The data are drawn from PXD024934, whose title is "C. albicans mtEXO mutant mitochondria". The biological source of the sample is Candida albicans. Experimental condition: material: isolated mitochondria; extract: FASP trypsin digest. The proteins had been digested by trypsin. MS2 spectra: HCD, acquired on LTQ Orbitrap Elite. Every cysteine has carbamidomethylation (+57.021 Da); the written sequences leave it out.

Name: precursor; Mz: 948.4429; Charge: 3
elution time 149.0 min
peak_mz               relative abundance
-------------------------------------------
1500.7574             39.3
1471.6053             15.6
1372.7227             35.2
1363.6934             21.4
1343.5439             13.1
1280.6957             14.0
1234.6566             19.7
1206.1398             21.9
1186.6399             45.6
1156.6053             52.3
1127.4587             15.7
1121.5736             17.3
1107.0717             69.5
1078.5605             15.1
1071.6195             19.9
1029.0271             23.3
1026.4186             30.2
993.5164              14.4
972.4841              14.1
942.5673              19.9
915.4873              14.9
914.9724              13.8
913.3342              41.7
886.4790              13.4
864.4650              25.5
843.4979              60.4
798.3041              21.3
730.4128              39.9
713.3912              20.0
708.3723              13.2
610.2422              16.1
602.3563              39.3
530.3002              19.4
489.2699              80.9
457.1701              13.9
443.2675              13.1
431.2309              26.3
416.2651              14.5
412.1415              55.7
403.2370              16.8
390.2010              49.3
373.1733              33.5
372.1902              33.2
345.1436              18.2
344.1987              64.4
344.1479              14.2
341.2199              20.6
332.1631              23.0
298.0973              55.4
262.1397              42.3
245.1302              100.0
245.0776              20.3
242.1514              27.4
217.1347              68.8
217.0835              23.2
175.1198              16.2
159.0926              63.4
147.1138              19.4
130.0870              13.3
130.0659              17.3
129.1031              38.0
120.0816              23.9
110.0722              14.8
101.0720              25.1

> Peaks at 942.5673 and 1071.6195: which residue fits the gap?
Taking the difference yields 129.0522, in agreement with glutamate (E), residue mass 129.0426.

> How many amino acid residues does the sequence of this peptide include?
24 residues.

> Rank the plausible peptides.
CHNPTGMDLTSEQWDEVLQIVQDK
Estimated confidence: high

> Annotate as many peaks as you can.
Imm-Q 101.07
Imm-H 110.07
y1-H2O 129.10
y1-NH3 130.09
y1 147.11
Imm-W 159.09
internal-SE 217.08
internal-LQ 242.15
internal-DE 245.08
y2 262.14
b2 298.10
internal-VLQ 341.22
internal-DEV 344.15
internal-SEQ 345.14
y3-H2O 372.19
y3-NH3 373.17
y3 390.20
b3 412.14
b8++ 457.17
y4 489.27
y5 602.36
b5 610.24
y6-NH3 713.39
y6 730.41
b7 798.30
y7 843.50
b8 913.33
y8 942.57
b9 1026.42
y9 1071.62
b10 1127.46
y10 1186.64
b12 1343.54
y11 1372.72
b13 1471.61

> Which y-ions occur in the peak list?
y1, y2, y3, y4, y5, y6, y7, y8, y9, y10 and y11.

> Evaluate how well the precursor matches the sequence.
With a calculated m/z of 948.4373, the error comes to +5.9 ppm.

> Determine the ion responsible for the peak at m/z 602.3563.
Ion y5 is the peak at m/z 602.3563: the last 5 residues (IVQDK), charge 1+.

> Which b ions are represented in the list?
b2, b3, b5, b7, b8, b9, b10, b12 and b13.